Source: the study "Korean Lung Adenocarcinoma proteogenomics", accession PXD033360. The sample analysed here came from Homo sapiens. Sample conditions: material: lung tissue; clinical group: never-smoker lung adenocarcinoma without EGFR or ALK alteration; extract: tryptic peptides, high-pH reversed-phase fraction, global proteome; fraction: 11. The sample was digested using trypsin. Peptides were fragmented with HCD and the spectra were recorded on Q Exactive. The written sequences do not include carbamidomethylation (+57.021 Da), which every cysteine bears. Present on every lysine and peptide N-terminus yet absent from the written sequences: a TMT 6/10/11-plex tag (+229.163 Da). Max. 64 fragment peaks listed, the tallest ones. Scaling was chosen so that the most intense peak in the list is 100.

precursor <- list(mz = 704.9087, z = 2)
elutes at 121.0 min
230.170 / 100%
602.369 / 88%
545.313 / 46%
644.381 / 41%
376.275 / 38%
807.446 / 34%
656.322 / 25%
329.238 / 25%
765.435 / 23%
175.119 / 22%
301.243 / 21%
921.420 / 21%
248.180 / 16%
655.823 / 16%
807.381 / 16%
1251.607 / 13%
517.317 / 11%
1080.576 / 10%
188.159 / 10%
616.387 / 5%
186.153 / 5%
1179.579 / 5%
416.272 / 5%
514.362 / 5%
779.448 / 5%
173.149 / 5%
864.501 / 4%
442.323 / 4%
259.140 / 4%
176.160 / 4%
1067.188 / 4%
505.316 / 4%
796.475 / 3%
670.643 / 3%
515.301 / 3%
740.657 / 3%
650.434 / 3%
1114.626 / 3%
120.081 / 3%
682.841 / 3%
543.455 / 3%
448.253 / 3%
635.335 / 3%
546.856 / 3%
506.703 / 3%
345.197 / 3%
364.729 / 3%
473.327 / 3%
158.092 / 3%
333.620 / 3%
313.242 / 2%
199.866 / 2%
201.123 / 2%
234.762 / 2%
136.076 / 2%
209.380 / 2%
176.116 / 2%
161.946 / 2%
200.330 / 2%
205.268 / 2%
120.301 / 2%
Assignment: VSEVYPEK (secure, 99%)
Elemental formula: C59[13C]8H107N11[15N]2O19
Calculated monoisotopic mass: 1407.8015 Da
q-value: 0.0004
From protein: Solute carrier family 2, facilitated glucose transporter member 5 (SLC2A5, P22732)
Taxon: Homo sapiens
Precursor neutral mass: 1407.803 Da
Order taken from the database: none
Fragment matches:
- y1, 376.275
- y2, 505.316
- y3, 602.369
- y4, 765.435
- y5, 864.501
- y7, 1080.576
- b1, 329.238
- b2, 416.272
- b3, 545.313
- b4, 644.381
- b5, 807.446
- a1, 301.243
- a3, 517.317
- a4, 616.387
- a5, 779.448
- imm(Y), 136.076
- tag ion, 230.170